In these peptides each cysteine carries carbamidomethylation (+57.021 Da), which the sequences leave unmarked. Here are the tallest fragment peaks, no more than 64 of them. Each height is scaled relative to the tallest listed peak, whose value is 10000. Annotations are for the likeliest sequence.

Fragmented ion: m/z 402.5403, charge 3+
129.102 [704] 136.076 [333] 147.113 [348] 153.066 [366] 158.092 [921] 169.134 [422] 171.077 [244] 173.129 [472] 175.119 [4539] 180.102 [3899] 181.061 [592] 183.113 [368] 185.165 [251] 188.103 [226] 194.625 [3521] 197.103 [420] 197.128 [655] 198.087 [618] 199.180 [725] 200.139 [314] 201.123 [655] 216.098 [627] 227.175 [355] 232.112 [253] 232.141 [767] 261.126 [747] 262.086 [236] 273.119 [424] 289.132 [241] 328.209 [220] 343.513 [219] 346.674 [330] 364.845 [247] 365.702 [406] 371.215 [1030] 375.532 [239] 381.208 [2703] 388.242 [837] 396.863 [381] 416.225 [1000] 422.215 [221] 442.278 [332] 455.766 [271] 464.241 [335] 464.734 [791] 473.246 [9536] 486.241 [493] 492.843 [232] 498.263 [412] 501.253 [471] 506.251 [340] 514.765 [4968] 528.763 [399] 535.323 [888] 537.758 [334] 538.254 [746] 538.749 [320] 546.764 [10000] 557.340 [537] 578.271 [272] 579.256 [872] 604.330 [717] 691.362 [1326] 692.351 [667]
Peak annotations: y1 (175.119); y3 (388.242); y3^2 (194.625); y6^2 (365.702); y7^2 (416.225); y8^2 (473.246); y9^2 (546.764); y9^3 (364.845); b2 (261.126); y1-NH3 (158.092); y3-NH3 (371.215); y4-NH3 (486.241); y8-H2O^2 (464.241); y8-NH3^2 (464.734); y9-CH4SO^2 (514.765); y9-H2O^2 (537.758); y9-NH3^2 (538.254); b2-CH4SO (197.128); parent-CH4SO^3 (381.208); parent-NH3^3 (396.863); internal NT-CO (188.103); internal NT-H2O (198.087); internal NT (216.098); internal M(ox)N (262.086)
Possible identities:
#1 IM(ox)NTNIDGRR: 0.99
Modifications: oxidation on M2; Formula: C47H84N18O17S; Precursor error: +0.7 ppm; Bond coverage: 6 of 9; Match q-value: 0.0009; From protein: Small ribosomal subunit protein uS13 (MGAL_10B015393, A0A8B6G0N3); Position in protein: 15-24

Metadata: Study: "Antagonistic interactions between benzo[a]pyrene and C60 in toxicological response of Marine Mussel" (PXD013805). Source species: Mytilus galloprovincialis. The sample: material: digestive gland. Protease: trypsin. The instrument in this experiment was LTQ Orbitrap Velos.